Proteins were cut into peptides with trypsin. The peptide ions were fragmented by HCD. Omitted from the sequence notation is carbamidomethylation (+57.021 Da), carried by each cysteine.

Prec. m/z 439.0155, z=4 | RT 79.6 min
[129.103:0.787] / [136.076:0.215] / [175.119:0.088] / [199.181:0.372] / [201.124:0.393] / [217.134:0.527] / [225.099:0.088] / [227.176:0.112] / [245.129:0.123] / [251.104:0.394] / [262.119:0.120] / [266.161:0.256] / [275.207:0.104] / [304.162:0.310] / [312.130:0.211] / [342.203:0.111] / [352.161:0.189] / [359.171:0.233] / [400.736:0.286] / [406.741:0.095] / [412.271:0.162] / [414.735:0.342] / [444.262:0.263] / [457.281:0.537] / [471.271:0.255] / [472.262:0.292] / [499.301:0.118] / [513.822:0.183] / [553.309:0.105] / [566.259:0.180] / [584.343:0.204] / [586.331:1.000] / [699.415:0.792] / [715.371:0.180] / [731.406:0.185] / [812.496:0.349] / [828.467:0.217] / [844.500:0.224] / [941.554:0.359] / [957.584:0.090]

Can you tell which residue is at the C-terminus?
Lysine, written K.

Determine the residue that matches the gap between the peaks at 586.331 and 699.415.
The gap comes to 113.084. The residue that fits is leucine or isoleucine (L/I), residue mass 113.084.

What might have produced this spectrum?
1. PFGGLKDILILSSHKK (almost certain, 99%)

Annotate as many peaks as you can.
275.207 (y2); 412.271 (y3); 499.301 (y4); 586.331 (y5); 699.415 (y6); 812.496 (y7); 245.129 (b2); 359.171 (b4); 472.262 (b5); 715.371 (b7); 828.467 (b8); 414.735 (b8++); 941.554 (b9); 471.271 (b9++); 129.103 (y1-H2O); 731.406 (b14-NH3++); 217.134 (a2); 444.262 (a5); 199.181 (internal IL-CO); 201.124 (internal LS); 225.099 (internal SH); 227.176 (internal IL); 262.119 (internal FGG); 266.161 (internal HK); 312.130 (internal SSH); 342.203 (internal DIL)

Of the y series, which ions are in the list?
y2, y3, y4, y5, y6 and y7.

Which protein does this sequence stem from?
Zinc finger protein 638 (ZNF638, Q14966), residues 928 to 943.